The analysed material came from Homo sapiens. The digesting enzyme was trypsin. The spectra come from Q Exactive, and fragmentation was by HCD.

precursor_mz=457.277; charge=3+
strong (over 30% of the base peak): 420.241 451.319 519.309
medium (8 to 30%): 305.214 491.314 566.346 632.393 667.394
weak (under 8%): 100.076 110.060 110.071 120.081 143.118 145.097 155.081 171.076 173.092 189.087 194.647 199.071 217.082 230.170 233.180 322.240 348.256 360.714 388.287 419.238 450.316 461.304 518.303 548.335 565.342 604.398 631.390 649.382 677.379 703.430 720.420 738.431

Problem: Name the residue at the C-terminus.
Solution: That is lysine (K).

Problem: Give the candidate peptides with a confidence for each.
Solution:
#1 (tmtpro)-DVIATDK(tmtpro) (very strong)

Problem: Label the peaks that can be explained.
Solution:
145.097  internal AT-CO
155.081  internal AT-H2O
173.092  internal AT
189.087  internal TD-CO
199.071  internal TD-H2O
217.082  internal TD
305.214  whole tag
360.714  y4-H2O(2+)
420.241  b1
451.319  y1
491.314  a2
519.309  b2
548.335  y2-H2O
566.346  y2
604.398  a3
632.393  b3
649.382  y3-H2O
667.394  y3
703.430  b4
720.420  y4-H2O
738.431  y4

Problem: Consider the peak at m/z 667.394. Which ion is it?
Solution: The m/z 667.394 peak is y3, meaning the last 3 residues (TDK), charge 1+.

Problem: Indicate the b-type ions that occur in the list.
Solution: b1, b2, b3 and b4.

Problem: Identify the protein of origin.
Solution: Malate dehydrogenase, cytoplasmic (MDH1, P40925), residues 67 to 73.